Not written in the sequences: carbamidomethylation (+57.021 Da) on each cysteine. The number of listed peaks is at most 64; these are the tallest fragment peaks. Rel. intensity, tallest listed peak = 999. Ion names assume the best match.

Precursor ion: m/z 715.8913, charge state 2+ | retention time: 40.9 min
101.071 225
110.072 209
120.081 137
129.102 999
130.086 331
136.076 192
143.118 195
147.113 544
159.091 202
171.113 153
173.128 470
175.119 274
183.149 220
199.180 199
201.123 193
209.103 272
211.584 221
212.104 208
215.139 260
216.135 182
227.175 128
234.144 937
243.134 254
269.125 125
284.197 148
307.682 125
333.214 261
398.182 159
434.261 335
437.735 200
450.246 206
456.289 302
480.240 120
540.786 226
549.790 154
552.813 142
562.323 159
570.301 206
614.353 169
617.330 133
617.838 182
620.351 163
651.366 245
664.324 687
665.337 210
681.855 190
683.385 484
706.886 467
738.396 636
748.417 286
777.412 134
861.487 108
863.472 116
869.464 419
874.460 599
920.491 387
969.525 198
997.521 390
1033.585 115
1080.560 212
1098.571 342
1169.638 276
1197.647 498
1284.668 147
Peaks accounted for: {"y1-H2O": 129.102, "y2": 234.144, "y1": 147.113, "b10": 1197.647, "b6": 683.385, "precursor-H2O 2+": 706.886, "b7": 869.464, "b8": 997.521, "b9": 1098.571, "y4": 434.261, "y1-NH3": 130.086, "a10": 1169.638, "y3": 333.214, "y11 2+": 651.366, "b9-H2O 2+": 540.786, "imm(Q)": 101.071, "b9-H2O": 1080.560, "b5": 570.301, "imm(W)": 159.091, "a8": 969.525, "y2-H2O": 216.135, "y5": 562.323, "b9 2+": 549.790, "int GIL": 284.197, "b11": 1284.668, "b2-NH3": 269.125, "y7": 861.487}
Proposed sequence: ERNGILWQTVSK
Conf.: almost certain, 99%
Alternatives: none in contention
Molecular formula: C63H103N19O19
Calculated mass: 1429.7678 Da
Mass error: +0.2 ppm
Intensity explained: 50%
From protein: Titin (Ttn, A2ASS6)
Residues: 23088-23099
Protein's organism: Mus musculus
Observed mass: 1429.768 Da
Order not shown by the fragments: R2-I5

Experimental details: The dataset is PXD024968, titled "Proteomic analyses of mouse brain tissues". Sample: Mus musculus. The protein sample was treated with trypsin for digestion. Acquisition: HCD on Q Exactive HF.